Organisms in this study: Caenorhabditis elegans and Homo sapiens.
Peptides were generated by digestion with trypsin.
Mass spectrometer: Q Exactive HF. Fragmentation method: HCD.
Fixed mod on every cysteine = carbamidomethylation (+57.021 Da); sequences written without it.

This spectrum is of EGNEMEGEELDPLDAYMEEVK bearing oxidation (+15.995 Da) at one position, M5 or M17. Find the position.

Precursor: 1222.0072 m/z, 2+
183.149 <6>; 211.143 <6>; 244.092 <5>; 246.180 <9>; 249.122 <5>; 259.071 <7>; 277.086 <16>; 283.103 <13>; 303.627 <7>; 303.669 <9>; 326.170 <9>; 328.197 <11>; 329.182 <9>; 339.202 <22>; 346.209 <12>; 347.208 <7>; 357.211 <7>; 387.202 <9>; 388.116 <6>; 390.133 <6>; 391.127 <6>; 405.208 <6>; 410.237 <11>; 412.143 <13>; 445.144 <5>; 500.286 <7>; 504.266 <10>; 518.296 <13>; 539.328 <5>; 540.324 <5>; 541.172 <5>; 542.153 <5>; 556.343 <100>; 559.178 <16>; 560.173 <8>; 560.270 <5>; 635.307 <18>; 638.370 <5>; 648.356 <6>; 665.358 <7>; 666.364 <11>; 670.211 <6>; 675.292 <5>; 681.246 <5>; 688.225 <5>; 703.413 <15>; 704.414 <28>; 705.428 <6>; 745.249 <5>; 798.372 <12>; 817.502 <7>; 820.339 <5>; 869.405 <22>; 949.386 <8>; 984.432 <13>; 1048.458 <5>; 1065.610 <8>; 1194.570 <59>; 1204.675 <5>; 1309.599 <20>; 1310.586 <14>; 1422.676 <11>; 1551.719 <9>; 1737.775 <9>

The modification is located at M5, i.e. EGNEM(ox)EGEELDPLDAYMEEVK. Modification at M5 explains y7 at 869.405, y10 at 1194.570 and y11 at 1309.599; modification at M17 does not.

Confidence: secure
Peaks accounted for: 246.180 -> y2; 283.103 -> b3-H2O; 326.170 -> int LDP; 357.211 -> y3-H2O; 390.133 -> int MEE; 391.127 -> int NEM(ox); 412.143 -> b4-H2O; 504.266 -> y4; 559.178 -> b5-H2O; 560.270 -> int PLDAY; 635.307 -> y5; 688.225 -> b6-H2O; 745.249 -> b7-H2O; 798.372 -> y6; 869.405 -> y7; 984.432 -> y8; 1194.570 -> y10; 1309.599 -> y11; 1422.676 -> y12; 1551.719 -> y13; 1737.775 -> y15